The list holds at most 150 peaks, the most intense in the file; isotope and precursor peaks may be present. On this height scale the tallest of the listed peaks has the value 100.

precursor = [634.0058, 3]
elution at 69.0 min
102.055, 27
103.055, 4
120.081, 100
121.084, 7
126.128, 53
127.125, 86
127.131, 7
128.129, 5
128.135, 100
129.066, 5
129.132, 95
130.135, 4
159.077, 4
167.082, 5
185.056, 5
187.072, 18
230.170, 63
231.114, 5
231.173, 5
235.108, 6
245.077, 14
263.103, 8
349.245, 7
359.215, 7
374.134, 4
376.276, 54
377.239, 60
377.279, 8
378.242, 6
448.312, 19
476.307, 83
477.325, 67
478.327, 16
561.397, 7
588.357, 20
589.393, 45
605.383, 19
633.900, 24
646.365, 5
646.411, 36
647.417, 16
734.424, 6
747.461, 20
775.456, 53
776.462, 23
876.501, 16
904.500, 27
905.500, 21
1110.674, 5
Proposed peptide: (+229.16)-FVIGEEFDEQTK(+229.16)
Certainty: very high, 99%
PTMs: a TMT 6/10/11-plex tag on the N-terminus and a TMT 6/10/11-plex tag on K12
Intensity explained: 95%
Bonds covered: 10 of 11
From protein: Cellular retinol-binding protein type II (rbp2a, Q8UVG6)
Protein positions: 65-76
Protein's organism: Danio rerio
Residues the ladder does not order: F7-D8
Assigned peaks: 102.055 imm. E | 120.081 imm. F | 121.084 imm. F iso1 | 126.128 tag reporter | 127.125 tag reporter | 127.131 tag reporter | 128.129 tag reporter | 128.135 tag reporter | 129.132 tag reporter | 130.135 tag reporter | 159.077 internal GE-CO | 187.072 internal GE | 230.170 intact tag | 231.173 intact tag iso1 | 235.108 internal FD-CO | 245.077 internal DE | 263.103 internal FD | 349.245 a1 | 376.276 y1 | 377.239 b1 | 377.279 y1 iso1 | 378.242 b1 iso1 | 448.312 a2 | 476.307 b2 | 477.325 y2 | 478.327 y2 iso1 | 561.397 a3 | 588.357 y3-NH3 | 589.393 b3 | 605.383 y3 | 646.411 b4 | 647.417 b4 iso1 | 734.424 y4 | 747.461 a5 | 775.456 b5 | 776.462 b5 iso1 | 876.501 a6 | 904.500 b6 | 905.500 b6 iso1

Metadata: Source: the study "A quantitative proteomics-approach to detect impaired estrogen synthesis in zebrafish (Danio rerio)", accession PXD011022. The origin of the sample is Danio rerio. Sample details: material: liver; time: 21 days exposure. Proteolysis: trypsin. Instrument used: Q Exactive.